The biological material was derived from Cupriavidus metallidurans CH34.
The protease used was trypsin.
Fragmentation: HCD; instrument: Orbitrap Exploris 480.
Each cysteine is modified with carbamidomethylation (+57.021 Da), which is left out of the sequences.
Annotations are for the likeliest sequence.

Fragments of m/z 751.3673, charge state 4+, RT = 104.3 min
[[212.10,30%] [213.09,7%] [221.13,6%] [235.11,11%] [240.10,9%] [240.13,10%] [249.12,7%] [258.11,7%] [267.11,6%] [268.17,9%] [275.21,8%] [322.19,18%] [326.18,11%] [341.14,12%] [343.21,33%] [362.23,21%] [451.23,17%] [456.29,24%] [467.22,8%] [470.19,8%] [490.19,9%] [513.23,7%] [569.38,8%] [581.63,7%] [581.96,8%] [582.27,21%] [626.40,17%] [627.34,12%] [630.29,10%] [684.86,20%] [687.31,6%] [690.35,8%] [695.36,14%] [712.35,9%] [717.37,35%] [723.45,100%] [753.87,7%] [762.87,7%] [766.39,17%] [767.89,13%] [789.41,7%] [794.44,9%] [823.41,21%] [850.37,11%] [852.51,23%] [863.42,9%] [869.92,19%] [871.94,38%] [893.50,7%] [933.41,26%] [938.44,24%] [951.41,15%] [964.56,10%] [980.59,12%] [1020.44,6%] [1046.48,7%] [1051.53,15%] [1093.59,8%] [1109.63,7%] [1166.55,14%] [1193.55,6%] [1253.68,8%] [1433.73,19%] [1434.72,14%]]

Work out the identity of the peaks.
275.21 (y2), 794.44 (y6), 893.50 (y7), 964.56 (y8), 322.19 (y8³⁺), 1093.59 (y9), 1433.73 (y12), 717.37 (y12²⁺), 767.89 (y13²⁺), 467.22 (b4), 630.29 (b5), 687.31 (b6), 850.37 (b7), 951.41 (b8), 1193.55 (b10), 933.41 (b8-H2O), 1046.48 (b9-H2O), 341.14 (internal-PDQ)

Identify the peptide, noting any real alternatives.
VETHYGYTIEQFTPDQEAVENYLKK - 0.99
Another precursor seems to contribute: IAHEMLQDIDKETVDFEPNYDGSEKEPGILPAR (5+, m/z 752.17): 343.21 (y3), 451.23 (b4), 456.29 (y4), 569.38 (y5), 582.27 (b5), 626.40 (y6), 695.36 (b6), 723.45 (y7), 823.41 (b7), 938.44 (b8), 980.59 (y9), 1051.53 (b9), 1109.63 (y10), 1166.55 (b10), 1253.68 (y12)